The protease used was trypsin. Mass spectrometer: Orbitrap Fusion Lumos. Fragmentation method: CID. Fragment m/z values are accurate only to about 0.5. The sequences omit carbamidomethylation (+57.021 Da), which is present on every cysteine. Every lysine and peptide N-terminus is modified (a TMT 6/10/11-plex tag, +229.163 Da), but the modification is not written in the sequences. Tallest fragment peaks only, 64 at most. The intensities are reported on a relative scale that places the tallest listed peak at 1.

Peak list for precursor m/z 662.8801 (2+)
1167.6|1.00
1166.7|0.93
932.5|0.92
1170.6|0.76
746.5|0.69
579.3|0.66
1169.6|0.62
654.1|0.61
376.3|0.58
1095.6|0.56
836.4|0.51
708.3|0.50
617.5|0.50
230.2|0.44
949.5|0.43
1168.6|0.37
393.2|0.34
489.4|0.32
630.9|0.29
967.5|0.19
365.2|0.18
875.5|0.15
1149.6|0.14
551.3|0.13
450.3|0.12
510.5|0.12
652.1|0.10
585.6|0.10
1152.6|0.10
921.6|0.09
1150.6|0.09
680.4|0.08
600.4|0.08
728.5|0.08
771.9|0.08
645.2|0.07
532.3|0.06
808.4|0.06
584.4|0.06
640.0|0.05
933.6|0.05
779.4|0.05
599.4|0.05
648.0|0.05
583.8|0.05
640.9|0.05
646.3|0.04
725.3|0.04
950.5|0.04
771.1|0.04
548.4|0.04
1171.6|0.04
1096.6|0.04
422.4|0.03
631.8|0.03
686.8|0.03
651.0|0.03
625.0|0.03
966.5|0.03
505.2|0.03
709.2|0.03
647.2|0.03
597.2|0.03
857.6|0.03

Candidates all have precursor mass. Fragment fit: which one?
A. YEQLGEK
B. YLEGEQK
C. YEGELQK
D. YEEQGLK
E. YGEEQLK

E: YGEEQLK.

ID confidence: high
Peak annotations: y1 376.3 | y2 489.4 | y3 617.5 | y4 746.5 | y5 875.5 | y6 932.5 | b1 393.2 | b2 450.3 | b3 579.3 | b4 708.3 | b5 836.4 | b6 949.5 | y3-H2O 599.4 | y3-NH3 600.4 | y4-H2O 728.5 | y5-H2O 857.6 | a1 365.2 | a3 551.3 | a4 680.4 | a5 808.4 | a6 921.6 | p-H2O++ 654.1 | b4 13C 709.2 | y6 13C 933.6 | b6 13C 950.5